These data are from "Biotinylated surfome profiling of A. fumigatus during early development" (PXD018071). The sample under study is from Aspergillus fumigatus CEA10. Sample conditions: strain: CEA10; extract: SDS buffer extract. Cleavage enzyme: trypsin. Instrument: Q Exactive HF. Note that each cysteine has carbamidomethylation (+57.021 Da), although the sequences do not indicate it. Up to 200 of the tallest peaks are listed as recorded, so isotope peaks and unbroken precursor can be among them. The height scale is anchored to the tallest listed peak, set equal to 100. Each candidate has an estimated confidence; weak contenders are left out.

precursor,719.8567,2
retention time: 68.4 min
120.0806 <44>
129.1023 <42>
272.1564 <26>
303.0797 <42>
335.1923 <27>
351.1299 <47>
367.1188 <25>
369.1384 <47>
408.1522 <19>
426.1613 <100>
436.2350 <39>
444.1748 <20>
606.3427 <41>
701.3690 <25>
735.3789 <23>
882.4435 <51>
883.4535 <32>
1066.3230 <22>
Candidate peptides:
1. [Gln->pyro-Glu]-QSSTGLFEGLTSTK: 0.90
Formula: C62H99N15O24
Calculated monoisotopic mass: 1437.6987 Da
Precursor error: +0.1 ppm
Explained intensity: 73%
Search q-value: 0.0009
Protein match: Uncharacterized protein (KXV57_001559, A0A8H4I9K6)
Taxon: Aspergillus fumigatus
Marked peaks: {"120.0806": "imm. F", "129.1023": "y1-H2O", "272.1564": "internal-TGL", "335.1923": "y3", "369.1384": "b4-H2O", "426.1613": "b5-H2O", "436.2350": "y4", "444.1748": "b5", "606.3427": "y6", "735.3789": "y7", "882.4435": "y8", "883.4535": "y8 isotope"}